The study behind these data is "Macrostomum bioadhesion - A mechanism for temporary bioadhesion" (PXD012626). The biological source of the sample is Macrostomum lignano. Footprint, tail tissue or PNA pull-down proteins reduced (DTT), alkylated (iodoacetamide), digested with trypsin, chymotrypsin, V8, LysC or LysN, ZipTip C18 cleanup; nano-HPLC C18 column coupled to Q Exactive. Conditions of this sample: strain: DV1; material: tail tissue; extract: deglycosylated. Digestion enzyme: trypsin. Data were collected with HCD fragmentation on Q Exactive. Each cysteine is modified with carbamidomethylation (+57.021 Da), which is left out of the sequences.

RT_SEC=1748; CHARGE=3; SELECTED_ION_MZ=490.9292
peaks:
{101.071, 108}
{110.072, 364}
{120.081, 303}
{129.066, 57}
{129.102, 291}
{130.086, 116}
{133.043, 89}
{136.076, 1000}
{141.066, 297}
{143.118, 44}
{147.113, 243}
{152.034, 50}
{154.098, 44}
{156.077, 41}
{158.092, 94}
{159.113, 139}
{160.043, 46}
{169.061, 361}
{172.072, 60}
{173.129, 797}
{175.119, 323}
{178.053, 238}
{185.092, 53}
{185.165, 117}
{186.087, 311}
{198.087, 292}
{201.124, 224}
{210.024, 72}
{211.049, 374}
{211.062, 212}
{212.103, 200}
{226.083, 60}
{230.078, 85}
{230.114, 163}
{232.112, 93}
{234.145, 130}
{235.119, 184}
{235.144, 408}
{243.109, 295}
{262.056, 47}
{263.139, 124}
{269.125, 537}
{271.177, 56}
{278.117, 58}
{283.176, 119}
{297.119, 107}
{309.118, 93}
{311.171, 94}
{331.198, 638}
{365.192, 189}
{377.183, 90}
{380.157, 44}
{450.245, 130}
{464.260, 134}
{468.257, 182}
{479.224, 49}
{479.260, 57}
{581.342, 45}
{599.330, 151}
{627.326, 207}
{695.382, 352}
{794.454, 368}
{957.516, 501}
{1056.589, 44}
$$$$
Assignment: ANGATVYVNLHPSK (confident, 99%)
Mods: none
Calculated mass: 1469.7627 Da
Precursor error: +2.1 ppm
Intensity explained: 66%
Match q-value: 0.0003
Neutral mass: 1469.766 Da
Peak identities:
136.076,immonium Y
173.129,int. TV-CO
331.198,y3
957.516,y8
235.144,int. VY-CO
794.454,y7
110.072,immonium H
169.061,b2-NH3
695.382,y6
186.087,b2
243.109,b3
129.102,y1-H2O
147.113,y1
201.124,int. TV
212.103,int. GAT-H2O
365.192,int. NLH
235.119,int. HP
468.257,y4
230.114,int. GAT
464.260,int. VNLH
234.145,y2
450.245,y4-H2O
263.139,int. VY
130.086,y1-NH3
101.071,int. GA-CO
297.119,b4-NH3
158.092,a2
377.183,int. YVN
172.072,int. NG
226.083,b3-NH3
129.066,int. GA
479.260,y8++
185.092,int. PS
581.342,y5
1056.589,y9